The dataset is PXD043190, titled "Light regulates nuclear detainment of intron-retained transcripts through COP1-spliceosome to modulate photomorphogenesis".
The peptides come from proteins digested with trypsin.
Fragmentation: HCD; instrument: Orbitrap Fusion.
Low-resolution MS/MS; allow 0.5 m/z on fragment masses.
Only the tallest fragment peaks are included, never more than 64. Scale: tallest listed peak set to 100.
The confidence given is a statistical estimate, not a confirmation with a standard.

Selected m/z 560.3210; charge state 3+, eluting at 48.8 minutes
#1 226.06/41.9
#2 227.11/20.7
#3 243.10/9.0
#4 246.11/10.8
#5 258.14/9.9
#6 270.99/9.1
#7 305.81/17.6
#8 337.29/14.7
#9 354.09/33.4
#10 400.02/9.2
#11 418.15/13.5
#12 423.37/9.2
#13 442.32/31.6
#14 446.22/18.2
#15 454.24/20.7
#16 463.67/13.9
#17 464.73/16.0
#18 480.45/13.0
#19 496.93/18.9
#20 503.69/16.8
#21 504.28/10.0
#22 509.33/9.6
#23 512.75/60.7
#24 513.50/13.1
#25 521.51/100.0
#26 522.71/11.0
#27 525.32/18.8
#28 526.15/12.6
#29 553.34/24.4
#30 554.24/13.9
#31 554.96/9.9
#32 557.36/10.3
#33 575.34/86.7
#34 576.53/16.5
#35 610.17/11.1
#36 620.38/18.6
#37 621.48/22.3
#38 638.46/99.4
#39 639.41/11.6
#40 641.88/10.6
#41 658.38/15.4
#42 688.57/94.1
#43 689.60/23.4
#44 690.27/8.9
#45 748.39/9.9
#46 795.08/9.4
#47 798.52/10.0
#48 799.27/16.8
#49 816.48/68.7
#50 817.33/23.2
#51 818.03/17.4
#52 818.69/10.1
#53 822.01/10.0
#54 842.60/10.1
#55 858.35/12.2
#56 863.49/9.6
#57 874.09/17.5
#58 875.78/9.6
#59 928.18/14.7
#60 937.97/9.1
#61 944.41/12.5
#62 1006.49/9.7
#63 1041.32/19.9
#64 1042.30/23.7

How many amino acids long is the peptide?
Residue count: 15.

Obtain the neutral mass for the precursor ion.
First m/z − 1.00728, then × 3: 1677.941 Da.

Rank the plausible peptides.
LAKEPVPQQLESIAR
Match confidence: firm
Lower-ranked matches: none

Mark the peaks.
{"246.11": "y2", "446.22": "y4", "575.34": "y5", "688.57": "y6", "816.48": "y7", "944.41": "y8", "521.51": "y9++", "442.32": "b4", "638.46": "b6", "863.49": "b8", "557.36": "y5-H2O", "620.38": "b6-H2O", "576.53": "y5 M+1", "639.41": "b6 M+1", "689.60": "y6 M+1", "817.33": "y7 M+1"}